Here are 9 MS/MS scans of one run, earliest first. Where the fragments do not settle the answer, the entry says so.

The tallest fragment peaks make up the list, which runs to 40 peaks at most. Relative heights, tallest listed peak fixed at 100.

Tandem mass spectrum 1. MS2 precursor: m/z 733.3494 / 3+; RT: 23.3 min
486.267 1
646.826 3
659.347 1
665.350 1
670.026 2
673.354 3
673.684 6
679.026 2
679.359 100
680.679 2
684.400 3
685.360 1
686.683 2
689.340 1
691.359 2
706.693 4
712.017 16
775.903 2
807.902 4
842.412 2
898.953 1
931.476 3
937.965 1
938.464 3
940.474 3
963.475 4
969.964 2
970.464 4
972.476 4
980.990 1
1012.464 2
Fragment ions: 486.267 = y4-98; 646.826 = y10-98(2+); 679.359 = b8(2+); 712.017 = precursor-64(3+); 807.902 = b10(2+); 842.412 = b11-98(2+); 898.953 = b12-98(2+); 963.475 = b13-98(2+); 1012.464 = b13(2+)
Peptide candidates:
* [+304.2071]-QVM[+15.9949]EQQHRQES[+79.9663]LER | fairly confident, 90%
Modifications: a TMTpro tag on the N-terminus, oxidation on M3 and phosphorylation on S11 | Molecular formula: C80[13C]7H146N27[15N]2O33PS

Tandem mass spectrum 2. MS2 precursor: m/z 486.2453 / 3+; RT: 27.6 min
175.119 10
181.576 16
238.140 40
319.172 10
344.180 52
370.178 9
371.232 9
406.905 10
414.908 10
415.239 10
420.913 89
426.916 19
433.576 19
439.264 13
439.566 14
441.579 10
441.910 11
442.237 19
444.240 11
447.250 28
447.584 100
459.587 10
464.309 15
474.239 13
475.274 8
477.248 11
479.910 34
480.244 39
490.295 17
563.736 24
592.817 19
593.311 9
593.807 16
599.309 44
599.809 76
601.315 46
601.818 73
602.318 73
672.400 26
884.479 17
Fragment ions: 175.119 = y1; 238.140 = y4(2+); 319.172 = y3; 344.180 = y6(2+); 475.274 = y4; 480.244 = precursor-18(3+); 490.295 = b2; 592.817 = b9-98(2+); 672.400 = b4-98; 884.479 = b6-98
Peptide candidates:
* [+304.2071]-ANLS[+79.9663]PDRGSR | confident, 99%
Modifications: a TMTpro tag on the N-terminus and phosphorylation on S4 | Molecular formula: C50[13C]7H99N18[15N]2O22P

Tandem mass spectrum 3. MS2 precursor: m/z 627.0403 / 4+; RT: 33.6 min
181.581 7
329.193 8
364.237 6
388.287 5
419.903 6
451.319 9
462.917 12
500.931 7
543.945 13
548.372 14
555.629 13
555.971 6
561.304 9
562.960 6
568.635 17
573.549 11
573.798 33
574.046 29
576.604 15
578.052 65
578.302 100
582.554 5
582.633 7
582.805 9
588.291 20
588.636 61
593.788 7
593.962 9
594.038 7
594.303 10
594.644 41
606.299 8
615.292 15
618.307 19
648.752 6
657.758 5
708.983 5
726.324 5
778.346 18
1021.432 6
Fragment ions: 329.193 = y3; 576.604 = b9(3+); 606.299 = y5; 726.324 = b13(3+); 778.346 = y7; 1021.432 = y9
Peptide candidates:
* [+304.2071]-RK[+304.2071]AS[+79.9663]GS[+79.9663]ENEGDYNPGR | fairly confident, 90%
Modifications: a TMTpro tag on the N-terminus, a TMTpro tag on K2, phosphorylation on S4 and phosphorylation on S6 | Molecular formula: C85[13C]14H161N27[15N]4O40P2

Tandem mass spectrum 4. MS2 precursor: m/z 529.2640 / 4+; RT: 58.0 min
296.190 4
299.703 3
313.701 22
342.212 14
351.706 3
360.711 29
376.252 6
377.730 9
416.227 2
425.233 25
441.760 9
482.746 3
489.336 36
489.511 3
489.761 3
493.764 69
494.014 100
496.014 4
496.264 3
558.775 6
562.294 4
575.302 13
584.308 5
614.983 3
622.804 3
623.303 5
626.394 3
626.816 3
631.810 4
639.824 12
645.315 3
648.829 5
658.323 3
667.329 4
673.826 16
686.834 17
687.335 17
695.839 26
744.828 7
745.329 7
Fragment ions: 296.190 = y4(2+); 313.701 = b3(2+); 342.212 = b4(2+); 351.706 = y5-18(2+); 360.711 = y5(2+); 376.252 = b1; 377.730 = b5(2+); 416.227 = y6-18(2+); 425.233 = y6(2+); 441.760 = b6(2+); 482.746 = y7(2+); 489.336 = b2; 584.308 = b9-98(2+); 626.394 = b3; 631.810 = y10-98(2+); 648.829 = b10-98(2+); 667.329 = y11-98(2+); 695.839 = y12-98(2+); 744.828 = y12(2+); 745.329 = y12(2+) M+1
Peptide candidates:
* [+304.2071]-ALHGAQTS[+79.9663]DEERFLR | leaning, 65%
* [+304.2071]-ALHGAQT[+79.9663]SDEERFLR | doubtful, 35%
Localization is not certain.

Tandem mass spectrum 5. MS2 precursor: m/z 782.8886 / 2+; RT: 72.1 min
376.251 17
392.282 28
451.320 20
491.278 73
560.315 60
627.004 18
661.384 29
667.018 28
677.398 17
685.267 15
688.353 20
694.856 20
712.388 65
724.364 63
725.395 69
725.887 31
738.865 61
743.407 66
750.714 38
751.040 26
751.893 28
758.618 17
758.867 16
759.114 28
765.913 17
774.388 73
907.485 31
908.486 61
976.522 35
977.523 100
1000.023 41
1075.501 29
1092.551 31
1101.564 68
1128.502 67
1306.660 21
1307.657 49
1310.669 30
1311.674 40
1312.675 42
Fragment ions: 376.251 = b1; 491.278 = b2; 560.315 = y5; 661.384 = b4; 774.388 = precursor-17(2+); 907.485 = b6-98; 976.522 = y9-98
Peptide candidates:
* [+304.2071]-ADAVYT[+79.9663]GLNTR | fairly confident, 90%
Modifications: a TMTpro tag on the N-terminus and phosphorylation on T6 | Molecular formula: C58[13C]7H107N16[15N]2O24P

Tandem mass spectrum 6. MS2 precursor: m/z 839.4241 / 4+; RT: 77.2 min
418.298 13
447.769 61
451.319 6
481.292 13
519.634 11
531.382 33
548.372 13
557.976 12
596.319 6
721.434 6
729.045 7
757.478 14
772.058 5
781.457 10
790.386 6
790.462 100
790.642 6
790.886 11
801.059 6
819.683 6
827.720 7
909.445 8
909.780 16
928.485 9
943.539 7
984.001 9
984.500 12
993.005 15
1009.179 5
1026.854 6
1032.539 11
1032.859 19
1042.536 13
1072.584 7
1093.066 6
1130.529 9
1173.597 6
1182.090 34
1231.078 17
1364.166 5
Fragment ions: 418.298 = b1; 447.769 = y5(2+); 451.319 = y1; 481.292 = y7(3+); 519.634 = y8(3+); 531.382 = b2; 557.976 = y9(3+); 596.319 = y10(3+); 721.434 = y7(2+); 757.478 = b4; 928.485 = y11-98(2+); 943.539 = b6; 993.005 = y12-98(2+); 1042.536 = y13-98(2+); 1072.584 = b7; 1093.066 = y14-98(2+); 1182.090 = b16-98(2+); 1231.078 = b16(2+)
Peptide candidates:
* [+304.2071]-LLPEGEETVES[+79.9663]DDDK[+304.2071]DERASK[+304.2071] | confident, 99%
Modifications: a TMTpro tag on the N-terminus, phosphorylation on S11, a TMTpro tag on K15 and a TMTpro tag on K21 | Molecular formula: C120[13C]21H232N29[15N]6O55P

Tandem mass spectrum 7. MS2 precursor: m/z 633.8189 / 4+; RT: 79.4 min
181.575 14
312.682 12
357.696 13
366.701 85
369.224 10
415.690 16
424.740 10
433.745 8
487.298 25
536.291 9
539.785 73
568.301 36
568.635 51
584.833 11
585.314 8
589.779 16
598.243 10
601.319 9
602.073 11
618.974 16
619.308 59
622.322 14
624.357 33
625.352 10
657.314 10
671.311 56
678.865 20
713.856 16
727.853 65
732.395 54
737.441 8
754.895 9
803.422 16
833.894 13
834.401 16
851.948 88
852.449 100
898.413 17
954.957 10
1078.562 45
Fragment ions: 312.682 = y5(2+); 366.701 = b4-98(2+); 369.224 = y6(2+); 415.690 = b4(2+); 424.740 = y7-18(2+); 433.745 = y7(2+); 487.298 = y4; 539.785 = y9(2+); 568.301 = y15(3+); 568.635 = y15(3+) M+1; 589.779 = b8(2+); 622.322 = b9-98(2+); 624.357 = y5; 671.311 = b9(2+); 678.865 = b10-98(2+); 727.853 = b10(2+); 732.395 = b4-98; 737.441 = y6; 754.895 = y13(2+); 803.422 = y14(2+); 833.894 = b12(2+); 834.401 = b12(2+) M+1; 851.948 = y15(2+); 852.449 = y15(2+) M+1; 898.413 = b13(2+); 954.957 = b14(2+); 1078.562 = y9
Peptide candidates:
* [+304.2071]-DRSS[+79.9663]PPPGYIPDELHQIAR | fairly confident, 85%
* [+304.2071]-DRS[+79.9663]SPPPGYIPDELHQIAR | doubtful, 10%
Localization is not certain.
Modifications: a TMTpro tag on the N-terminus and phosphorylation on S4 | Molecular formula: C102[13C]7H172N29[15N]2O36P

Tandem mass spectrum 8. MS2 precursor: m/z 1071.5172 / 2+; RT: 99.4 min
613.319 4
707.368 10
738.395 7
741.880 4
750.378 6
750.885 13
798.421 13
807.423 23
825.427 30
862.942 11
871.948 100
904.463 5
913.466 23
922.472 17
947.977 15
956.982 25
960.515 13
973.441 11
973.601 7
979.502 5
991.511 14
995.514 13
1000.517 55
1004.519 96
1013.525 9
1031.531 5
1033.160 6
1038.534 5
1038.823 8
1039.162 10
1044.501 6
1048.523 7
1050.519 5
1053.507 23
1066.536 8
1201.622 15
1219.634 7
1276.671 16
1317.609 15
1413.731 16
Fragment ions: 707.368 = b12(2+); 738.395 = b5; 741.880 = b13-98(2+); 798.421 = b14-98(2+); 807.423 = b6-18; 825.427 = b6; 862.942 = b15-98(2+); 904.463 = b7-18; 913.466 = b16-98(2+); 922.472 = b7; 956.982 = b17-98(2+); 979.502 = b8; 1038.534 = a9; 1048.523 = b9-18; 1066.536 = b9; 1219.634 = y12-98; 1276.671 = b11; 1317.609 = y12; 1413.731 = b12
Peptide candidates:
* [+304.2071]-SATSSSPGSPIHS[+79.9663]LETSL | leaning, 70%
* [+304.2071]-SATSSSPGSPLHSLET[+79.9663]SL | doubtful, 25%

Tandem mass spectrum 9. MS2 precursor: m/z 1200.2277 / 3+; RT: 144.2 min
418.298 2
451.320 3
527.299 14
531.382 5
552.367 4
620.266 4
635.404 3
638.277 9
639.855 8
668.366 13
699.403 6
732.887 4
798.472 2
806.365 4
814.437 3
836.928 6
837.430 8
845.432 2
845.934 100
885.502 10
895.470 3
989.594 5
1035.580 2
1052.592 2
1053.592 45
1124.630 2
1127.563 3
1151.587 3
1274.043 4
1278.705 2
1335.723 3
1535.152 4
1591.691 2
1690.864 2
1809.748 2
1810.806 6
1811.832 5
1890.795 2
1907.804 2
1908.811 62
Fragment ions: 418.298 = b1; 451.320 = y1; 527.299 = y7(2+); 531.382 = b2; 552.367 = y2; 635.404 = y3-64; 639.855 = y10(2+); 668.366 = y11(2+); 699.403 = y3; 732.887 = y12(2+); 798.472 = y4; 836.928 = y14-18(2+); 837.430 = y14-18(2+) M+1; 845.934 = y14(2+); 885.502 = y5; 895.470 = y15(2+); 989.594 = y7-64; 1035.580 = y7-18; 1053.592 = y7; 1124.630 = y8; 1278.705 = y10; 1335.723 = y11; 1690.864 = y14; 1809.748 = b12; 1890.795 = b13-18; 1908.811 = b13
Peptide candidates:
* [+304.2071]-LLPEFDDSDY[+79.9663]DDVPEEGPGAPASVM[+15.9949]TK[+304.2071] | tentative, 50%
* [+304.2071]-LLPEFDDS[+79.9663]DYDDVPEEGPGAPASVM[+15.9949]TK[+304.2071] | tentative, 45%
Localization is not certain.

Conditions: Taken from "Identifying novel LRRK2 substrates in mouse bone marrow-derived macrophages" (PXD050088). Material from Mus musculus was analysed. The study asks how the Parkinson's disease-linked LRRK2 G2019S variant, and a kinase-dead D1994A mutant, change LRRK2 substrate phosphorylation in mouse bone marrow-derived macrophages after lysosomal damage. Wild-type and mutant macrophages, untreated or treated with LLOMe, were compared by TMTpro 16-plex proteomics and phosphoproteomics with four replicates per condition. The sample: material: bone marrow-derived macrophages. Cleaved with trypsin. Data were collected with CID fragmentation on Orbitrap Eclipse.